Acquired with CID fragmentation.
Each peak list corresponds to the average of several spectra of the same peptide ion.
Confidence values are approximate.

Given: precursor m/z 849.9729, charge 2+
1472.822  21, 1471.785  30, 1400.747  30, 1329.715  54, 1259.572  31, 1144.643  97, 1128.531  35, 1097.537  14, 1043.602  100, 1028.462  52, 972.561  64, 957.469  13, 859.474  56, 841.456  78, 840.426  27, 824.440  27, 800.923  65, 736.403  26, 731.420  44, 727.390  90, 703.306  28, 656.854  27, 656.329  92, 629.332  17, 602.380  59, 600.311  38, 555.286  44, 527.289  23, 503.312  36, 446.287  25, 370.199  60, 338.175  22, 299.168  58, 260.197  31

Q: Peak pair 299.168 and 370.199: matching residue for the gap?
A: Delta = 71.031; match: alanine (A) (residue mass 71.037).

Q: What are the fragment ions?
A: [(260.197, "y_2"), (446.287, "y_4"), (503.312, "y_5"), (602.380, "y_6"), (731.420, "y_7"), (859.474, "y_8"), (972.561, "y_9"), (1043.602, "y_10"), (1144.643, "y_11"), (1329.715, "y_13"), (1400.747, "y_14"), (1471.785, "y_15"), (736.403, "y_15++"), (299.168, "b_3"), (370.199, "b_4"), (555.286, "b_6"), (656.329, "b_7"), (840.426, "b_9"), (1097.537, "b_11"), (656.854, "y_13-NH3++"), (527.289, "a_6"), (841.456, "parent-NH3++")]

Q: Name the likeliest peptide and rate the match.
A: {"VQAAGQTALQEVGSVIK": "99%"}

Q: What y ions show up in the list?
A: y2, y4, y5, y6, y7, y8, y9, y10, y11, y13, y14 and y15.

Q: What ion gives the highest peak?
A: The ion observed at m/z 1043.602 is y_10. It represents the last 10 residues (ALQEVGSVIK), charge 1+.

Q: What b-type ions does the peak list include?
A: b3, b4, b6, b7, b9 and b11.

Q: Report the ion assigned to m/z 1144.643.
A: mz=1144.643; ion=y_11; description=the last 11 residues (TALQEVGSVIK), charge 1+